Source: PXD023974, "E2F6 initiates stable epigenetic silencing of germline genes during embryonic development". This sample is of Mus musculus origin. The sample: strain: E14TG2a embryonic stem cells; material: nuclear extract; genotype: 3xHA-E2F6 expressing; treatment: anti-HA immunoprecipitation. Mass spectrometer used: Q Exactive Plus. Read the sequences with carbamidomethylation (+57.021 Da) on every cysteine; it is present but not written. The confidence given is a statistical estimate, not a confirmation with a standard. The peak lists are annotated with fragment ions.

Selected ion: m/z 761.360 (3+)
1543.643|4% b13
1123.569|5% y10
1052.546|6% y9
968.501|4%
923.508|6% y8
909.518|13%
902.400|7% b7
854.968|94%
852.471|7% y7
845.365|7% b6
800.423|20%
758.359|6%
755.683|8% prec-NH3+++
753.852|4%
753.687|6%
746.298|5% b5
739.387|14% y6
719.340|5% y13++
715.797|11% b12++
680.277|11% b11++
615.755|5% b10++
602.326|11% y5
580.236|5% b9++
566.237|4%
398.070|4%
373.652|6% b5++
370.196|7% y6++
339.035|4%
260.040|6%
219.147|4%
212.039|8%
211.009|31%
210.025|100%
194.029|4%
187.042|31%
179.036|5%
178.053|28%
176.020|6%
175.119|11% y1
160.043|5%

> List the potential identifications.
RYCHEVGPCAEALHAQVER
ID confidence: 0.99

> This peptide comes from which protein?
Myb-binding protein 1A (Mybbp1a, Q7TPV4), residues 888 to 906.

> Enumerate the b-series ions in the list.
b5, b6, b7, b9, b10, b11, b12 and b13.